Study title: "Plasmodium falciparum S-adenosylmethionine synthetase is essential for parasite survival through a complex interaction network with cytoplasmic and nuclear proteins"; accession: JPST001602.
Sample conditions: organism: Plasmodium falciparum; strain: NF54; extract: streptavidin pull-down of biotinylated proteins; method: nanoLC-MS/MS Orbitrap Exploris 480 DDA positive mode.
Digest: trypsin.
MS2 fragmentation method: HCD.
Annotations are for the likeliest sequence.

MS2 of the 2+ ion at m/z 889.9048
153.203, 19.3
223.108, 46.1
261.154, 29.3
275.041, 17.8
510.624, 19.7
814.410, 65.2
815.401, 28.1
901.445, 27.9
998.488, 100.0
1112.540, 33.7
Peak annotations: 261.154 is y2, 814.410 is y7, 901.445 is y8, 998.488 is y9, 1112.540 is y10, 223.108 is a2
Matches:
1. SYSTNNNPSPNDNLNK	fairly confident
PTMs: none; Formula: C72H111N23O30; Precursor error: +4.7 ppm; Share of listed intensity explained: 78%; Backbone bonds with an ion: 5 of 15; Measured neutral mass: 1777.795 Da; Order not shown by the fragments: S1-N6, P10-L14, N15-K16